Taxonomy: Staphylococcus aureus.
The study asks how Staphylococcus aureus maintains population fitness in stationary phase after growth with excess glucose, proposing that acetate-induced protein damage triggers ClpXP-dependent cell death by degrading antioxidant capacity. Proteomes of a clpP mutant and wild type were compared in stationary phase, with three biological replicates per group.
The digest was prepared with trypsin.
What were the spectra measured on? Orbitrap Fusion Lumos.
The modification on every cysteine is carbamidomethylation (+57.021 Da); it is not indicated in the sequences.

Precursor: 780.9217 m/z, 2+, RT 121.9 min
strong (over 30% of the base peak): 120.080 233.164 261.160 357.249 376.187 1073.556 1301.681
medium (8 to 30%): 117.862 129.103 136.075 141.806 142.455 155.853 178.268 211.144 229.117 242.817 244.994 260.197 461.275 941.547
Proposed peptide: FIDIMELNDIPLK
Reliability: probable
Also possible: none
PTMs: none
Backbone bonds with an ion: 4 of 12
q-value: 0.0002
Stretches of unproven order: F1-I2, I4-I10, L12-K13
Fragment assignments: 260.197: y2, 357.249: y3, 261.160: b2, 376.187: b3, 129.103: y1-H2O, 233.164: a2, 211.144: int IP, 229.117: int ID, 120.080: immonium F